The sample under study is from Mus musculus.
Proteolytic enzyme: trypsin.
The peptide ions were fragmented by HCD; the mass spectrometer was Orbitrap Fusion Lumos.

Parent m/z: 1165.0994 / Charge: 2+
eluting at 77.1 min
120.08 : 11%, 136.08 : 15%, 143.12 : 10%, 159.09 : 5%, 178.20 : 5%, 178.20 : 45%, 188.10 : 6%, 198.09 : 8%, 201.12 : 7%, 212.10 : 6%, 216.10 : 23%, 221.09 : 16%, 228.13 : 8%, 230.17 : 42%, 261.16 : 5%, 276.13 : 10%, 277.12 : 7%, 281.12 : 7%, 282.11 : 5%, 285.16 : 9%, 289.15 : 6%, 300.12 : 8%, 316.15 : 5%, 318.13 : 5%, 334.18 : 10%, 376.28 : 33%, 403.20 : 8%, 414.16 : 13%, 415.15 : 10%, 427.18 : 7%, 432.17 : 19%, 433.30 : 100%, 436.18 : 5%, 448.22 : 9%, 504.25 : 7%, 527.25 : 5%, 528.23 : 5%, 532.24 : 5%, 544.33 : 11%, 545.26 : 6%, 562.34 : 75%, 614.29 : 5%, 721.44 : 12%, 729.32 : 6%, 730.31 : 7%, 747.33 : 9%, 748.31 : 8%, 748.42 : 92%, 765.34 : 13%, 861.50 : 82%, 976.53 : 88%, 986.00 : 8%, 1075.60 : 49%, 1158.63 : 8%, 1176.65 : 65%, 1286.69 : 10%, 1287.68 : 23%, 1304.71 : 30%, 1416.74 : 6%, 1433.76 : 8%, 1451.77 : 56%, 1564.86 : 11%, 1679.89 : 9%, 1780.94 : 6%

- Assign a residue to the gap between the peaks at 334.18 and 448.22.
  The observed gap, 114.04, agrees with the residue mass of asparagine (N), 114.04.

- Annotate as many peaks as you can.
  376.28 = y(1); 433.30 = y(2); 562.34 = y(3); 748.42 = y(4); 861.50 = y(5); 976.53 = y(6); 1075.60 = y(7); 1176.65 = y(8); 1304.71 = y(9); 1451.77 = y(10); 1564.86 = y(11); 1679.89 = y(12); 1780.94 = y(13); 221.09 = b(2); 334.18 = b(3); 448.22 = b(4); 765.34 = b(7); 544.33 = y(3)-H2O; 1158.63 = y(8)-H2O; 1286.69 = y(9)-H2O; 1287.68 = y(9)-NH3; 1433.76 = y(10)-H2O; 532.24 = b(5)-NH3; 747.33 = b(7)-H2O; 748.31 = b(7)-NH3; 188.10 = int NT-CO; 198.09 = int NT-H2O; 201.12 = int TV; 216.10 = int NT; 228.13 = int IN; 261.16 = int IF; 276.13 = int FQ; 285.16 = int GIN; 300.12 = int TTD-H2O; 316.15 = int TVD; 318.13 = int TTD; 432.17 = int NTTD; 504.25 = int DIFQ; 120.08 = imm(F); 136.08 = imm(Y); 159.09 = imm(W); 230.17 = intact tag

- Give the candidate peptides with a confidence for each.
  YGINTTDIFQTVDLWEGK(tmt) 0.99